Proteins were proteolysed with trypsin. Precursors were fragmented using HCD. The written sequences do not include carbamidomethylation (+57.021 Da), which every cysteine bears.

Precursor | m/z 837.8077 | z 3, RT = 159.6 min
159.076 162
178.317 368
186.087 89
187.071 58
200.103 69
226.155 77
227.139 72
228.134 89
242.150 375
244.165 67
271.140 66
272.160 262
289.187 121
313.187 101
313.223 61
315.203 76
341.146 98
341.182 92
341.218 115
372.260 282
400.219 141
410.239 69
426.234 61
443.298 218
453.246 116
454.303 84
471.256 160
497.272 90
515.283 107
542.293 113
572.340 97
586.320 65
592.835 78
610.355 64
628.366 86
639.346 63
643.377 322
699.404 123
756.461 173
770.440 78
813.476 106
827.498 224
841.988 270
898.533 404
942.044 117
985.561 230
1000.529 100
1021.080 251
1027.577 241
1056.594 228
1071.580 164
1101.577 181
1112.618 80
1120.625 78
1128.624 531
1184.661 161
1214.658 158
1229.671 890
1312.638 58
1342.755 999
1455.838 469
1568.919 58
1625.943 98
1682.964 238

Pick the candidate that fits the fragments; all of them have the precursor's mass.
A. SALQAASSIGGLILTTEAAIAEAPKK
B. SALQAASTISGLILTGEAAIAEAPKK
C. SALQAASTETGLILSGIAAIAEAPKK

Answer: A

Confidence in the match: fairly high
Fragment ions: 159.076 = b2, 200.103 = internal-QA, 226.155 = internal-PK, 228.134 = internal-IGG, 242.150 = internal-LQ, 244.165 = a3, 271.140 = internal-QAA, 272.160 = b3, 313.187 = y6-H2O(2+), 341.218 = internal-IGGL, 372.260 = y3, 400.219 = b4, 426.234 = internal-EAPK, 443.298 = y4, 453.246 = b5-H2O, 471.256 = b5, 542.293 = b6, 572.340 = y5, 643.377 = y6, 756.461 = y7, 813.476 = y16(2+), 827.498 = y8, 841.988 = y17(2+), 898.533 = y9, 942.044 = y19(2+), 985.561 = y20(2+), 1021.080 = y21(2+), 1027.577 = y10, 1056.594 = y22(2+), 1120.625 = y23(2+), 1128.624 = y11, 1229.671 = y12, 1342.755 = y13, 1455.838 = y14, 1568.919 = y15, 1625.943 = y16, 1682.964 = y17